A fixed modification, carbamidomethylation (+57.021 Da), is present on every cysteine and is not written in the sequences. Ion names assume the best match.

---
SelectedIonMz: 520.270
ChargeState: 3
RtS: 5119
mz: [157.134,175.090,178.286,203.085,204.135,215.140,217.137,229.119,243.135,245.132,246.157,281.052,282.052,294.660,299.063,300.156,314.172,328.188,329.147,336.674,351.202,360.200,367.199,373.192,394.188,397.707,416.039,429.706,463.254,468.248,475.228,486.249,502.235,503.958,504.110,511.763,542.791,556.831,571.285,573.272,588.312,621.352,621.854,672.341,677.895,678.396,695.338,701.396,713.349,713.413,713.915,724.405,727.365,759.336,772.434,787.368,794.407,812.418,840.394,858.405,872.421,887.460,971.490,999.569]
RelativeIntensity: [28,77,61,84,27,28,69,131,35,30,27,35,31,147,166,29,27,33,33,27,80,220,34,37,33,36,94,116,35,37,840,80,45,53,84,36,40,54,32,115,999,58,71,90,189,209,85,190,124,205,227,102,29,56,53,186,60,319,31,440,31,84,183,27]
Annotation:
246.157 → y2
360.200 → y3
475.228 → y4
588.312 → y5
294.660 → y5++
701.396 → y6
351.202 → y6++
772.434 → y7
887.460 → y8
245.132 → b2
373.192 → b3
502.235 → b4
573.272 → b5
672.341 → b6
787.368 → b7
858.405 → b8
971.490 → b9
571.285 → y5-NH3
840.394 → b8-H2O
217.137 → a2
229.119 → internal LD
300.156 → internal EAV
329.147 → internal QEA
Putative peptide: MLQEAVDALLDNGR[+14.0157] (prob. 0.85)
Modified residues: methylation on R14
Molecular formula: C65H111N19O23S
Monoisotopic mass: 1557.7821 Da
Matched intensity: 56%
Backbone bonds with an ion: 11 of 13
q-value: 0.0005
Species: Escherichia coli
Residues whose order the peaks leave open: M1-L2, G13-R14

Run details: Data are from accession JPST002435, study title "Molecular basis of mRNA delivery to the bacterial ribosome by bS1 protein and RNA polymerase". organism=Escherichia coli. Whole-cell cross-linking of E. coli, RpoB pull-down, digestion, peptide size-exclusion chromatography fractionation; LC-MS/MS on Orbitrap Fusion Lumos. The sample: fraction: peptide SEC fraction 9. The protease here was trypsin. For these measurements the instrument was Orbitrap Fusion Lumos and fragmentation was done by HCD.